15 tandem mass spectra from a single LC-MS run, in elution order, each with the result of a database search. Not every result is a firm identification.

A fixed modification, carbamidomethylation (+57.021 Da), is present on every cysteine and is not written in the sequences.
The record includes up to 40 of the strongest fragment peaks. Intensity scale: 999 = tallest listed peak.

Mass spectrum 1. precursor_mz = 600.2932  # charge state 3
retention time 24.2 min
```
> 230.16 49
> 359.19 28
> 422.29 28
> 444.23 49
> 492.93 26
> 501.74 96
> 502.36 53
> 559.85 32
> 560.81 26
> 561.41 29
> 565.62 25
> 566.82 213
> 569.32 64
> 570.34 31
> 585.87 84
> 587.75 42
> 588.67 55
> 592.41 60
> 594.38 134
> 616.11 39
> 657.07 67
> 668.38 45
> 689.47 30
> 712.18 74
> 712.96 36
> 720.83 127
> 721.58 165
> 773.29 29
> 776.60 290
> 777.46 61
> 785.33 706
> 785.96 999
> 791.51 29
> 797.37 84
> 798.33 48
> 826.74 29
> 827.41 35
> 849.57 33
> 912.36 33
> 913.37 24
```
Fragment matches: 422.29 y4, 569.32 y5 +F, 668.38 y6 +V, 797.37 y7 +E, 912.36 y8 +D, 592.41 y10²⁺ +RD, 657.07 y11²⁺ +E, 720.83 y12²⁺ +Q, 785.33 y13²⁺ +E, 849.57 y14²⁺ +K, 230.16 b2 +TK, 359.19 b3 +E, 444.23 b7²⁺, 501.74 b8²⁺ +D, 689.47 b11²⁺ +EVF, 791.51 b13²⁺ +FG, 776.60 y13-H2O²⁺, 594.38 precursor-H2O³⁺, 570.34 y5+i, 798.33 y7+i, 913.37 y8+i
Putative peptide: TKEQERDDEVFFGAK [almost certain, 99%]

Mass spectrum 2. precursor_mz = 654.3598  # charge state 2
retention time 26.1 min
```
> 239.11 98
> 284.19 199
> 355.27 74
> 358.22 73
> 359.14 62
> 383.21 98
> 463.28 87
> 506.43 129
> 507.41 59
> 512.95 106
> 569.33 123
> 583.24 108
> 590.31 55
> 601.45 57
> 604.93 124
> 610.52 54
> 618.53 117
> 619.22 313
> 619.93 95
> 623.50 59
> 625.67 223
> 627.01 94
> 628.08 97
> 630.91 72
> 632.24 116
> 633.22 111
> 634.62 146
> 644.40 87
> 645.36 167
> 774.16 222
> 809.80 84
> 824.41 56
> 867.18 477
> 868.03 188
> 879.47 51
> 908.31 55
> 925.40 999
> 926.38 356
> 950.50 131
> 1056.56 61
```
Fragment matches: 358.22 y3 +PNK, 925.40 y8, 512.95 y9²⁺ +V, 569.33 y10²⁺ +L, 604.93 y11²⁺ +A, 284.19 b3 +VAL, 383.21 b4 +V, 879.47 b8, 950.50 b9 +A, 908.31 y8-NH3, 355.27 a4, 463.28 y8²⁺ or b5-NH3, 645.36 precursor-H2O²⁺, 926.38 y8+i
Putative peptide: VALVPDHFAPNK [almost certain, 99%]

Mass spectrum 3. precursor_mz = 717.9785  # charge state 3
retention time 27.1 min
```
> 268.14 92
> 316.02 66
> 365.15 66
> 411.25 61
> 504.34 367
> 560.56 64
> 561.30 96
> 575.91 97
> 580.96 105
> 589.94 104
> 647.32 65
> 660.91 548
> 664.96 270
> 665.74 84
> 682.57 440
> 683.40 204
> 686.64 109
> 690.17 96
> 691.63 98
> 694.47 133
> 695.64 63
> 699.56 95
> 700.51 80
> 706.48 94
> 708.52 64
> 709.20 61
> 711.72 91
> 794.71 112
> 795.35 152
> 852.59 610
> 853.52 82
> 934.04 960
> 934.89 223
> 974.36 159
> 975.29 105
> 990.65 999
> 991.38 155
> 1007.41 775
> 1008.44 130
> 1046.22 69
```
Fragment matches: 974.36 y8, 794.71 y14²⁺, 852.59 y15²⁺ +D, 934.04 y16²⁺ +Y, 990.65 y17²⁺ +L, 660.91 y17³⁺, 694.47 y18³⁺ +T, 708.52 b7, 589.94 b11²⁺, 647.32 b12²⁺ +D, 268.14 b3-H2O, 580.96 b11-H2O²⁺, 975.29 y8+i
Putative peptide: ATLYDGSYHAVDSDEM[Oxidation]SFK [highly likely, 90%]

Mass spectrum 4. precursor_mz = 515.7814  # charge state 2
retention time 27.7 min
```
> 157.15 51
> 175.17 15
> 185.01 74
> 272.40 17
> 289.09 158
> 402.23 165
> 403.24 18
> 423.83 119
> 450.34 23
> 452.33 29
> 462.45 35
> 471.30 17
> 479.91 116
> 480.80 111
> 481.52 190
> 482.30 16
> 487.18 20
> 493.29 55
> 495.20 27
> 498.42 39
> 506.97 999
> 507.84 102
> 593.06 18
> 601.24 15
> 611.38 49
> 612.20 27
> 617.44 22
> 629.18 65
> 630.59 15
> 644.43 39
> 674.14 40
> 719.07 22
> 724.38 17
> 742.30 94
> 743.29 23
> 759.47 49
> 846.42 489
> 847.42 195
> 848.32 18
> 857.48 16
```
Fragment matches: 289.09 y2 +NR, 402.23 y3 +L, 644.43 y5 +EL, 759.47 y6 +D, 846.42 y7 +S, 423.83 y7²⁺, 185.01 b2 +AL, 629.18 b6, 742.30 b7 +L, 611.38 b6-H2O, 506.97 precursor-H2O²⁺, 403.24 y3+i, 743.29 b7+i, 847.42 y7+i
Putative peptide: ALSDELLNR [almost certain, 99%]

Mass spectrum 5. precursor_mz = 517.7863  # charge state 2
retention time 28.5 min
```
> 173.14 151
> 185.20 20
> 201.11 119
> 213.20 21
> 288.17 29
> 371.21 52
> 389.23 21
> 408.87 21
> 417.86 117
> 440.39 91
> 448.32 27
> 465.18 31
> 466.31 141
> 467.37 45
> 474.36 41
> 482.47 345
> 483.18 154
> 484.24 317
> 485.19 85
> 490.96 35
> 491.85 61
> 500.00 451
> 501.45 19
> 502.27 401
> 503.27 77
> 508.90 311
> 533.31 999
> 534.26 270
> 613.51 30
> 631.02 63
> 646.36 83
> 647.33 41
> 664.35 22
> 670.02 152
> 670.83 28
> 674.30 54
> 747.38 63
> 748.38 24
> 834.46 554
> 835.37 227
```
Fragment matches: 533.31 y5, 646.36 y6 +L, 747.38 y7 +T, 834.46 y8 +S, 417.86 y8²⁺, 201.11 b2 +SI, 288.17 b3 +S, 389.23 b4 +T, 502.27 b5 +L, 371.21 b4-H2O, 484.24 b5-H2O, 173.14 a2, 508.90 precursor-H2O²⁺, 485.19 b5-H2O+i, 503.27 b5+i, 534.26 y5+i, 647.33 y6+i, 748.38 y7+i, 835.37 y8+i
Putative peptide: SISTLPFGGR [almost certain, 99%]

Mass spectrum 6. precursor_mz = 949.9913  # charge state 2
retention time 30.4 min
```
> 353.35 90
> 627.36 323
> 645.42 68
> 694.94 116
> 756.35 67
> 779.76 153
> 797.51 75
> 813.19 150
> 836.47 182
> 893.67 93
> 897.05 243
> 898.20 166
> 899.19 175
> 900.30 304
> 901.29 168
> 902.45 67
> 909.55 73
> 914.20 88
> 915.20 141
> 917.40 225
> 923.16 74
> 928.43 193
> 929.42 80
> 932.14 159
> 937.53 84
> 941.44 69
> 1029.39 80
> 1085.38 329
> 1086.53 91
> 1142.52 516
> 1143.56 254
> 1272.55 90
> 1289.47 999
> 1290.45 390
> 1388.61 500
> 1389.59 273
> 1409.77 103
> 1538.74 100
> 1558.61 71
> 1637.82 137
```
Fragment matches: 627.36 y5, 756.35 y6 +E, 813.19 y7 +G, 900.30 y8 +S, 1085.38 y10 +GQ, 1142.52 y11 +G, 1289.47 y12 +F, 645.42 y12²⁺, 1388.61 y13 +V, 694.94 y13²⁺, 1558.61 y15 +GI, 779.76 y15²⁺, 836.47 y16²⁺ +L, 893.67 y17²⁺ +N, 1272.55 b13, 1409.77 b14 +H, 1538.74 b15 +E, 1637.82 b16 +V, 797.51 b8-NH3, 901.29 y8+i, 1290.45 y12+i, 1389.59 y13+i
Putative peptide: INLGIVFGGQSGEHEVSR [almost certain, 99%]

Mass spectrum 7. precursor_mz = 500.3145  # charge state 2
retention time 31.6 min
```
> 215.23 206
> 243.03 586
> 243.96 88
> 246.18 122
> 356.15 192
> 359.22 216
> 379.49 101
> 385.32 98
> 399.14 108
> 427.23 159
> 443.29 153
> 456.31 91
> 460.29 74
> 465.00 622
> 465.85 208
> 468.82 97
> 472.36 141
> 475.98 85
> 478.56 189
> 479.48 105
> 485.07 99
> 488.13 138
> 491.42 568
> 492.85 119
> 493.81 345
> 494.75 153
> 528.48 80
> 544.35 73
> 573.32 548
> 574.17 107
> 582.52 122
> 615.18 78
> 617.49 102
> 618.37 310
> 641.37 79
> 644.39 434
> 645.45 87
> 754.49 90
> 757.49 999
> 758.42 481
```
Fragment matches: 246.18 y2 +AR, 359.22 y3 +L, 472.36 y4 +I, 573.32 y5 +T, 644.39 y6 +A, 757.49 y7 +I, 379.49 y7²⁺, 243.03 b2 +IE, 356.15 b3 +I, 427.23 b4 +A, 641.37 b6 +TI, 754.49 b7 +L, 491.42 precursor-H2O²⁺, 574.17 y5+i, 645.45 y6+i, 758.42 y7+i
Putative peptide: IEIATILAR [almost certain, 99%]

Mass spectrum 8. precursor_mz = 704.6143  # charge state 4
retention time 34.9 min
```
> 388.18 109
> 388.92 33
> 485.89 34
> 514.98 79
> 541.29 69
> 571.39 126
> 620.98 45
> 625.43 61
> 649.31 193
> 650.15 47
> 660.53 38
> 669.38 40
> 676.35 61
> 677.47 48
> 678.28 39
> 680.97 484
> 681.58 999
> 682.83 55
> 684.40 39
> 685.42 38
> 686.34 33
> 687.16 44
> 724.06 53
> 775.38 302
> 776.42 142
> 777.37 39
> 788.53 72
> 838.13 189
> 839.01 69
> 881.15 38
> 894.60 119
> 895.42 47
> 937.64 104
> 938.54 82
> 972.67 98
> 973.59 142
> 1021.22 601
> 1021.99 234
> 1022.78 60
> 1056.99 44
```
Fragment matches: 485.89 y8²⁺, 724.06 y12²⁺, 788.53 y13²⁺ +E, 838.13 y14²⁺ +V, 894.60 y15²⁺ +L, 972.67 y17²⁺ +GV, 1021.22 y18²⁺ +P, 680.97 y18³⁺, 541.29 b5, 775.38 b7 +YA, 388.18 b7²⁺, 514.98 b10²⁺ +PGV, 571.39 b11²⁺ +L, 620.98 b12²⁺ +V, 776.42 b7+i
Putative peptide: RAAELYAPGVLVEFETVPDFTEHPK [highly likely, 90%]

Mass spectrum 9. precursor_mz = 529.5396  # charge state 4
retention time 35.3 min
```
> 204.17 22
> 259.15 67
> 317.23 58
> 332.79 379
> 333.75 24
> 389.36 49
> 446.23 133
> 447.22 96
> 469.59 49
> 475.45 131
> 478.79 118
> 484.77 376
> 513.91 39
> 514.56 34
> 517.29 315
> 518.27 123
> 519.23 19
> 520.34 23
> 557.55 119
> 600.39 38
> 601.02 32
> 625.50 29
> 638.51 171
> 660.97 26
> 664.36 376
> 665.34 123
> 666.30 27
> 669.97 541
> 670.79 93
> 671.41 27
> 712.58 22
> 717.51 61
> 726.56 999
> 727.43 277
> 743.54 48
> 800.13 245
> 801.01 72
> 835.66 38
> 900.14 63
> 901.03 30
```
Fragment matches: 204.17 y2 +GK, 317.23 y3 +L, 446.23 y4 +E, 517.29 y5 +A, 259.15 y5²⁺, 664.36 y6 +F, 332.79 y6²⁺, 389.36 y7²⁺ +L, 638.51 y17³⁺, 669.97 b12²⁺, 726.56 b13²⁺ +L, 484.77 b13³⁺, 800.13 b14²⁺ +F, 835.66 b15²⁺ +A, 557.55 b15³⁺, 900.14 b16²⁺ +E, 625.50 b11-H2O²⁺, 660.97 b12-H2O²⁺, 717.51 b13-H2O²⁺, 518.27 y5+i, 665.34 y6+i
Putative peptide: TTIVSEKHELEALFAELGK [highly likely, 90%]

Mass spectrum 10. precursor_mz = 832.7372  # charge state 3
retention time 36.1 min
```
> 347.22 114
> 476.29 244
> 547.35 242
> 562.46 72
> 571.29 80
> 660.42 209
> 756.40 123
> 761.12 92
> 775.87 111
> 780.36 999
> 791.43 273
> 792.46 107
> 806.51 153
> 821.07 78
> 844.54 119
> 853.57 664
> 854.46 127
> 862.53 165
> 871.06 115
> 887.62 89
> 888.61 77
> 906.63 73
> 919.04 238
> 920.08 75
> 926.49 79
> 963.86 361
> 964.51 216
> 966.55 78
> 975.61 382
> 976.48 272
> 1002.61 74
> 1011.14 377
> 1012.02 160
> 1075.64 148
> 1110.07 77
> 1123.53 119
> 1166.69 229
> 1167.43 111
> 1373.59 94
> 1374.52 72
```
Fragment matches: 347.22 y3 +SIK, 476.29 y4 +E, 547.35 y5 +A, 660.42 y6 +L, 791.43 y7 +M, 862.53 y8 +A, 1123.53 y10 +FN, 562.46 y10²⁺, 871.06 y16²⁺, 906.63 y17²⁺ +A, 963.86 y18²⁺ +N, 571.29 b6, 756.40 b8 +NA, 1373.59 b14, 761.12 b15²⁺ +F, 853.57 b17²⁺ +NA, 919.04 b18²⁺ +M, 975.61 b19²⁺ +L, 1011.14 b20²⁺ +A, 1075.64 b21²⁺ +E, 966.55 b19-H2O²⁺, 1110.07 b22-H2O²⁺, 1166.69 b23-H2O²⁺, 844.54 b17-H2O²⁺ or y8-H2O, 792.46 y7+i, 1374.52 b14+i
Putative peptide: ALSEGLNASQSDAEFNAMLAESIK [highly likely, 90%]

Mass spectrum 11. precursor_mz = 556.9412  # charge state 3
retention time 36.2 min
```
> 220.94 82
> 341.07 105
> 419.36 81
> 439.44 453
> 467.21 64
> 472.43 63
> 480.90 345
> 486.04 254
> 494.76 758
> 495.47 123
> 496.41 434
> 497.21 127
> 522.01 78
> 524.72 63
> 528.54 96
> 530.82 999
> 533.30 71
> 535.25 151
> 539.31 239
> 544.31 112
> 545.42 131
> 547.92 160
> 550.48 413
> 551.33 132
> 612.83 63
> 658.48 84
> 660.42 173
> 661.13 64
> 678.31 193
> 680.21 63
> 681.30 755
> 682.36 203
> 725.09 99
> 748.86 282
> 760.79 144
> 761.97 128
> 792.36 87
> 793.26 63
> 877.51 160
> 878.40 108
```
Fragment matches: 419.36 y3 +MLR, 681.30 y5 +FD, 877.51 y7 +PV, 439.44 y7²⁺, 496.41 y8²⁺ +N, 725.09 y12²⁺, 220.94 b2 +GY, 678.31 b6, 792.36 b7 +N, 494.76 b9²⁺ +PV, 660.42 y11²⁺ or b6-H2O, 682.36 y5+i, 878.40 y7+i
Putative peptide: GYETNINPVFDMLR [highly likely, 90%]

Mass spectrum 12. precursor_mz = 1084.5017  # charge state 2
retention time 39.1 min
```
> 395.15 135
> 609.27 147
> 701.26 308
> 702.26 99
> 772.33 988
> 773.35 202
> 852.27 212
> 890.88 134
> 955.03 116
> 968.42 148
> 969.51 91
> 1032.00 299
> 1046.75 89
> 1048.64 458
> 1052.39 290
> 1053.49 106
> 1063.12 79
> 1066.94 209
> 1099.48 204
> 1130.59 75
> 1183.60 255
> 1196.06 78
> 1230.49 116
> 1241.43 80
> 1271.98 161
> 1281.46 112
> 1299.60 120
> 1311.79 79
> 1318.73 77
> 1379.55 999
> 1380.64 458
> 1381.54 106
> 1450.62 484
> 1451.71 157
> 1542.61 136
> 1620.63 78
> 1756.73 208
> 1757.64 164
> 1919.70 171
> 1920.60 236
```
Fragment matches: 395.15 y3 +YGR, 609.27 y5 +DV, 852.27 y7 +NE, 1052.39 y9 +SI, 1183.60 y10 +M, 1379.55 y12 +PV, 1450.62 y13 +A, 1620.63 y15 +GL, 890.88 y16²⁺ +C, 955.03 y18²⁺ +GA, 1542.61 b15-NH3, 1756.73 b17-NH3, 1919.70 b18-NH3, 1053.49 y9+i, 1380.64 y12+i, 1451.71 y13+i, 1757.64 b17-NH3+i, 1920.60 b18-NH3+i
Putative peptide: CVGACGLAPVMSINEDVYGR [almost certain, 99%]

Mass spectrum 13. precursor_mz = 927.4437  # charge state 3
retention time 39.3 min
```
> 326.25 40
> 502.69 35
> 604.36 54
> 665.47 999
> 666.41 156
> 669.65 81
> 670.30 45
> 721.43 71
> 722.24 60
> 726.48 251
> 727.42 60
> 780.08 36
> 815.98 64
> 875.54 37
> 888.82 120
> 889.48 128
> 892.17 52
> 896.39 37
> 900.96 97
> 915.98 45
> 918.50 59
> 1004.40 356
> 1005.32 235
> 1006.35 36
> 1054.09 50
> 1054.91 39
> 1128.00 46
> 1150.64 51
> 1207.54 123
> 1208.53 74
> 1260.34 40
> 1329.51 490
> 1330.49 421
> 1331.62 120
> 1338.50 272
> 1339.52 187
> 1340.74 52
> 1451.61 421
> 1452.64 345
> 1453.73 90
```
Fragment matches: 1004.40 y9, 502.69 y9²⁺, 1329.51 y12 +PDL, 665.47 y12²⁺, 815.98 y15²⁺ +GMI, 1054.09 y19²⁺, 1128.00 y20²⁺ +F, 1150.64 b11, 1207.54 b12 +G, 604.36 b12²⁺, 1338.50 b13 +M, 669.65 b13²⁺, 1451.61 b14 +I, 726.48 b14²⁺, 888.82 b17²⁺ +PDL, 918.50 b9-H2O, 1005.32 y9+i, 1208.53 b12+i, 1330.49 y12+i, 1339.52 b13+i, 1452.64 b14+i
Putative peptide: LAGADVFVYDVGMIPDLPADCEAVDK [highly likely, 90%]

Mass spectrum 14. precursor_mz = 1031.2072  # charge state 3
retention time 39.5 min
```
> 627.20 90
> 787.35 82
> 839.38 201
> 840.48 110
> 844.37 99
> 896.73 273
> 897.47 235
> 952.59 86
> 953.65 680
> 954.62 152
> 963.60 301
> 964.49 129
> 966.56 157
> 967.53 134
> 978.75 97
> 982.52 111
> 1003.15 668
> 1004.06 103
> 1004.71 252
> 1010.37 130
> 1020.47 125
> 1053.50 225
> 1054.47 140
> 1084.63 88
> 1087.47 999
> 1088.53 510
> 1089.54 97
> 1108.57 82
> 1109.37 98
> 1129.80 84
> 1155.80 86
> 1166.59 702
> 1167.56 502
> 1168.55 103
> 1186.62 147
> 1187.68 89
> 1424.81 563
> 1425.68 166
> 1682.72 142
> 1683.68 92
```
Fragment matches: 1087.47 y10, 1186.62 y11 +V, 963.60 y17²⁺, 1020.47 y18²⁺ +L, 1155.80 y21²⁺ +AEA, 982.52 b10, 1053.50 b11 +A, 1166.59 b12 +L, 896.73 b17²⁺, 953.65 b18²⁺ +I, 1003.15 b19²⁺ +V, 1424.81 b27²⁺, 1054.47 b11+i, 1088.53 y10+i, 1167.56 b12+i, 1187.68 y11+i
Putative peptide: VAVLQGDVAEALPDWEVIVGPTEAM[Oxidation]QIPK [about even, 60%]

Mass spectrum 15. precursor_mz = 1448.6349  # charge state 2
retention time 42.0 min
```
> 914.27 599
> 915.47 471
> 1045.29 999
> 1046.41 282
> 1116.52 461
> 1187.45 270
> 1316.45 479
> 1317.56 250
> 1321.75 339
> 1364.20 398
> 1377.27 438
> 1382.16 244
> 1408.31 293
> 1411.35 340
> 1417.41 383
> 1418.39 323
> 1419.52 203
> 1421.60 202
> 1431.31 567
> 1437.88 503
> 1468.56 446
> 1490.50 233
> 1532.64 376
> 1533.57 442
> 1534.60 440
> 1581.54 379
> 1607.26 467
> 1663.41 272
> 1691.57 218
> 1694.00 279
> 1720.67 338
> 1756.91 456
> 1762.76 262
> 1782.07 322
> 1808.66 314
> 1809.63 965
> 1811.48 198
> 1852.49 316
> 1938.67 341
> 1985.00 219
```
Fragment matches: 914.27 y7, 1045.29 y8 +M, 1116.52 y9 +A, 1187.45 y10 +A, 1316.45 y11 +E, 1417.41 y12 +T, 1532.64 y13 +D, 1808.66 y15 +FE, 1691.57 b16-H2O, 1762.76 b17-H2O, 1046.41 y8+i, 1317.56 y11+i, 1418.39 y12+i, 1533.57 y13+i
Putative peptide: LAGMLSADLSEFEDTEAAMYEDISCK [highly likely, 90%]

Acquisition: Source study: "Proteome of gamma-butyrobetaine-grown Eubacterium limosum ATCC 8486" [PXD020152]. The sample is from Eubacterium limosum. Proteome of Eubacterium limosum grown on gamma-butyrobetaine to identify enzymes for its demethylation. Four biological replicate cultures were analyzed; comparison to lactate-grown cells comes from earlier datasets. Sample conditions: strain: ATCC 8486; genome: CP019962.1; material: cells; treatment: gamma-butyrobetaine as growth substrate; dose: 50 mM; medium: defined anaerobic low salt medium. Proteolytic enzyme: trypsin. What were the spectra measured on? Orbitrap Fusion. Fragment m/z values are accurate only to about 0.5.